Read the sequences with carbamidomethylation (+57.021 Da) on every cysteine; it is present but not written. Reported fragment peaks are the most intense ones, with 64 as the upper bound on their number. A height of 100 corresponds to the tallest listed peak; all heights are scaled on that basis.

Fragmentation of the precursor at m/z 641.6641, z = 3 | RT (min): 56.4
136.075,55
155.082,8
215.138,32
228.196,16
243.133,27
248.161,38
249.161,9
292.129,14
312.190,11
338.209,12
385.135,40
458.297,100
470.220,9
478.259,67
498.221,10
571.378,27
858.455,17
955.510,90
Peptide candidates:
1) ELLSSYQFPGDDIPITK: 90%
Modifications: none; Monoisotopic mass: 1921.9673 Da; Error: +1.6 ppm; Share of listed intensity explained: 94%; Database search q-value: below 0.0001; Measured neutral mass: 1921.970 Da; Residues whose order the peaks leave open: E1-L2, L3-F8, G10-D12, P14-I15, T16-K17
Labelled peaks: 458.30 (y4), 955.51 (y9), 478.26 (y9(2+)), 136.08 (immonium Y), 385.14 (internal-PGDD), 248.16 (y2), 215.14 (a2), 243.13 (b2), 571.38 (y5), 858.46 (y8), 292.13 (internal-YQ), 338.21 (b3-18), 312.19 (internal-PIT), 498.22 (internal-PGDDI), 155.08 (internal-PG)

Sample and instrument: Sample from Caulobacter vibrioides. Protease used: trypsin. Measured on Q Exactive Plus (HCD).